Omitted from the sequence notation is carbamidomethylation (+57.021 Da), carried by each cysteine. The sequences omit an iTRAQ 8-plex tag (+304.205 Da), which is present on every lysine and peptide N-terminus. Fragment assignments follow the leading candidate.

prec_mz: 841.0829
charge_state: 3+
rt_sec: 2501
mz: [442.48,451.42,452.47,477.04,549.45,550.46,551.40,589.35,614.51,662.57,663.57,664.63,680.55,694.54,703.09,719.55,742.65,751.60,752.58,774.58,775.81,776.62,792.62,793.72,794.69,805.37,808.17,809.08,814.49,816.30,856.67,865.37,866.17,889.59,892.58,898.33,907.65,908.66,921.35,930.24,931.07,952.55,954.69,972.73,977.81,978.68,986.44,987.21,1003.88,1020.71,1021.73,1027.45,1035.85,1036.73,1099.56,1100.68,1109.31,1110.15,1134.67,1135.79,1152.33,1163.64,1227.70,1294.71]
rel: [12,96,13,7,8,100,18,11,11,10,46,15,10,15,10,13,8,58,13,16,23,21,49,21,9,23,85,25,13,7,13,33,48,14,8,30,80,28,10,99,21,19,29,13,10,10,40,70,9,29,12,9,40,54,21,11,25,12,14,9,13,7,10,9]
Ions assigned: y1 (451.42), y2 (550.46), y3 (663.57), y4 (792.62), y5 (907.65), y6 (1020.71), y7 (1134.67), y8 (1294.71), b1 (442.48), b2 (589.35), b5 (952.55), b5²⁺ (477.04), b6 (1099.56), b7 (1227.70), b7²⁺ (614.51), b8²⁺ (694.54), b9²⁺ (751.60), b10²⁺ (808.17), b11²⁺ (865.37), b12²⁺ (930.24), b13²⁺ (986.44), b14²⁺ (1035.85), y4-H2O (774.58), y5-H2O (889.59), y1+i (452.47), y2+i (551.40), y3+i (664.63), y4+i (793.72), y5+i (908.66), y6+i (1021.73), b6+i (1100.68), y7+i (1135.79)
Possible identities:
1) HM[Oxidation]SEFM[Oxidation]QCNLDELVK, 0.99
Precursor mass error: -0.1 ppm
Share of listed intensity explained: 64%
Bonds covered: 12 of 14
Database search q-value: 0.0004
Protein: Proteasome subunit alpha type-1 (Psma1, P18420)
Observed mass: 2520.227 Da
Order not fixed by the main ion series: S3-F5

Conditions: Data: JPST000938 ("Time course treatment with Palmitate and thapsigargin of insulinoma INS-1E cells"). The sample material stems from Rattus rattus. The sample: material: INS-1E insulinoma cells; strain: INS-1E. The sample was digested using trypsin. Tandem mass spectra were obtained on LTQ Orbitrap Velos by means of CID fragmentation. Fragment m/z values are accurate only to about 0.5.